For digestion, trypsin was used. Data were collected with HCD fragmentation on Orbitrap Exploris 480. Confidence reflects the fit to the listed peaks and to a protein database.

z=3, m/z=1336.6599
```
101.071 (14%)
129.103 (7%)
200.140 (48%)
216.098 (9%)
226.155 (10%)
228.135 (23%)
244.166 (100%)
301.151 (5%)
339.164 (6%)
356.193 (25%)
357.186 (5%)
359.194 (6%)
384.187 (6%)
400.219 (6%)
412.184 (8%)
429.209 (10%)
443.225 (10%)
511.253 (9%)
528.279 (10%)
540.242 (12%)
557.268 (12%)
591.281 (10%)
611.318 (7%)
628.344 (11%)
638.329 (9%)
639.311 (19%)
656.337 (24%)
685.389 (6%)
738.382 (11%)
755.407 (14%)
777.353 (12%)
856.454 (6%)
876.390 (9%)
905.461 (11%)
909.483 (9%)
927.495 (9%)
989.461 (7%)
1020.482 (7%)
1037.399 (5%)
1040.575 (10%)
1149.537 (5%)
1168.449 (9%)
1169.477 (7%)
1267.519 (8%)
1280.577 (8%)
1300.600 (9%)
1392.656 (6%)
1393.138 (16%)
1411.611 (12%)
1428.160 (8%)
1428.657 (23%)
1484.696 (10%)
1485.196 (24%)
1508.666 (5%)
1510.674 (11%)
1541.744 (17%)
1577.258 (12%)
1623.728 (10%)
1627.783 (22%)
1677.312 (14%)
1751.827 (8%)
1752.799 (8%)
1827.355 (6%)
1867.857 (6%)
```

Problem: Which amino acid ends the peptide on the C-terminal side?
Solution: Lysine (K)

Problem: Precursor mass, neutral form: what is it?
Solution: M = (m/z − 1.00728) × 3 = 4006.958 Da.

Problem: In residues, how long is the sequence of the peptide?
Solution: 37 residues long.

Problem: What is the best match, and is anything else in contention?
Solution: NIQSGGVVTAILANAFDEDLIDGAIVMMEDKWTMDPK
Confidence: 99%

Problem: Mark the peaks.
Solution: y2 (244.166); y3 (359.194); y5 (591.281); y6 (777.353); y7 (905.461); y8 (1020.482); y9 (1149.537); y10 (1280.577); y11 (1411.611); y12 (1510.674); y15 (1751.827); y25++ (1428.160); y26++ (1484.696); b2 (228.135); b3 (356.193); b4 (443.225); b6 (557.268); b7 (656.337); b8 (755.407); b9 (856.454); b10 (927.495); b11 (1040.575); y1-H2O (129.103); y2-H2O (226.155); b3-NH3 (339.164); b6-NH3 (540.242); b7-H2O (638.329); b7-NH3 (639.311); b8-NH3 (738.382); b10-H2O (909.483); a2 (200.140); a7 (628.344); int QS (216.098); int SGGV (301.151); Q immonium (101.071); y25++ isotope (1428.657); y26++ isotope (1485.196)